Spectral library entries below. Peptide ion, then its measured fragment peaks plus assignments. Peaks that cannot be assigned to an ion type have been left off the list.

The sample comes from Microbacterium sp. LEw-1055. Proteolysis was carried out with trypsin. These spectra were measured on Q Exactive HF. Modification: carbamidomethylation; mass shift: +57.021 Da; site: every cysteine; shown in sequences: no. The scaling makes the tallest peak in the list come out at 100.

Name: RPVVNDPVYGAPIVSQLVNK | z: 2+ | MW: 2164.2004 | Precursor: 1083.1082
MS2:
183.149;19.2 int. PI-CO
197.128;3.4 int. PV
211.144;22.9 int. PI
214.118;2.4 int. VN
216.098;16.3 int. SQ
226.118;12.2 int. GAP
242.150;2.2 int. QL
243.144;6.8 y2-H2O
244.128;12.2 y2-NH3
254.160;7.7 b2
261.156;46.4 y2
297.155;2.6 int. VSQ-H2O
310.213;18.0 int. PIV
315.166;6.4 int. VSQ
329.182;13.9 int. SQL
339.203;3.0 int. GAPI
343.196;2.2 y3-NH3
360.224;19.0 y3
397.243;3.3 int. PIVS
428.250;6.4 int. IVSQ
473.307;13.2 y4
488.250;2.3 int. PVYGA
566.340;5.4 b5
584.347;5.9 y5-NH3
601.358;3.0 y5
663.354;2.7 b6-H2O
664.338;8.8 b6-NH3
681.368;100.0 b6
688.398;14.6 y6
787.460;7.3 y7
877.492;11.5 b8
997.604;8.4 y9
1012.554;2.1 a9
1040.548;10.1 b9
1097.563;6.6 b10
1125.652;5.7 y11
1140.611;8.9 a11
1168.610;59.9 b11
1378.749;11.8 b13
1449.827;7.2 a14
1477.827;10.5 b14
1484.852;15.4 y14
1546.812;2.6 b15-H2O
1564.834;6.9 b15
1692.878;8.6 b16
1777.990;4.8 a17
1805.997;3.3 b17
1877.063;7.3 a18
1905.029;5.3 b18
Confidence: 99%

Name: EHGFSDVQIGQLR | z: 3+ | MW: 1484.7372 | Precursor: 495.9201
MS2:
110.072;23.1 H immonium
120.081;79.2 F immonium
158.093;10.7 y1-NH3
175.119;82.9 y1
186.088;25.1 int. GQ
249.098;39.9 b2-H2O
267.108;46.5 b2
271.176;28.1 y2-NH3
299.171;12.2 int. QIG
306.118;21.9 b3-H2O
324.131;25.4 b3
453.187;7.3 b4-H2O
473.283;100.0 y4
586.366;76.8 y5
655.249;34.3 b6-H2O
673.254;43.5 b6
697.395;25.8 y6-NH3
714.425;13.9 y6
772.320;11.7 b7
Confidence: 99%

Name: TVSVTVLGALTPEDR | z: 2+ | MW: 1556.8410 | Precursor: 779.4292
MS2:
173.128;100.0 a2
175.119;85.5 y1
201.124;76.3 b2
270.146;78.9 b3-H2O
288.156;26.9 b3
369.213;24.7 b4-H2O
499.220;21.7 y4-NH3
516.241;20.0 y4
801.420;18.6 y7
858.429;91.1 y8
971.511;80.1 y9
1171.616;21.2 y11
Confidence: 99%

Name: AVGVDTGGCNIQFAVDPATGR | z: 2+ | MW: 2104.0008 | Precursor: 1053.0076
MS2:
171.113;6.6 b2
228.134;12.8 b3
232.140;4.0 y2
333.188;3.4 y3
501.278;100.0 y5
616.306;4.9 y6
933.479;5.5 y9
1061.531;5.6 y10
Confidence: 99%

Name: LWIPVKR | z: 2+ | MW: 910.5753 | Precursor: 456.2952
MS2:
70.066;29.4 P immonium
72.081;27.8 V immonium
84.081;21.8 K-NH3 immonium
86.097;100.0 L/I immonium
175.118;19.8 y1
272.175;31.2 a2
300.170;33.0 b2
499.334;39.7 y4
612.424;8.9 y5
Confidence: 98%

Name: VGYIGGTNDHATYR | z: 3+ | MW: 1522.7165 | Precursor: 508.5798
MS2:
110.071;6.9 H immonium
129.102;4.1 a2
136.076;100.0 Y immonium
157.097;5.2 b2
175.119;8.3 y1
193.098;8.8 int. GY-CO
221.092;5.0 int. GY
320.159;6.6 b3
439.230;4.4 y3
510.269;9.8 y4
647.328;12.2 y5
762.351;1.5 y6
876.393;2.1 y7
1091.484;7.5 y10
Confidence: 99%